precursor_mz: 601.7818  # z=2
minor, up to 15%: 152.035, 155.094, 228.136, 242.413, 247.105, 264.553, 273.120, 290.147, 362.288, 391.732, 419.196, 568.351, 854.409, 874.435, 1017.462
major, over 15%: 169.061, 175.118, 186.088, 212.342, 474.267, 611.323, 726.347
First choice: GQYQDHAIDR, probability 0.99
Formula: C50H75N17O18
Mass error: +1.2 ppm
Intensity explained: 60%
Bond coverage: 7 of 9
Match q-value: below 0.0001
Precursor neutral mass: 1201.549 Da
Residues whose order the peaks leave open: G1-Q2, A7-I8
Identified fragments: 175.12 is y1, 290.15 is y2, 474.27 is y4, 611.32 is y5, 726.35 is y6, 854.41 is y7, 1017.46 is y8, 186.09 is b2, 273.12 is y2-NH3, 419.20 is y7-NH3++, 169.06 is b2-NH3

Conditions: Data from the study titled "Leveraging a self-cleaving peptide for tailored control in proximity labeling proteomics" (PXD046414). The sample was taken from Homo sapiens. Sample details: material: cells; extract: streptavidin pull-down of biotinylated proteins. Protease: trypsin. MS/MS acquired on Q Exactive HF. Processing: isotope clusters collapsed and converted to charge 1; other peaks left as measured.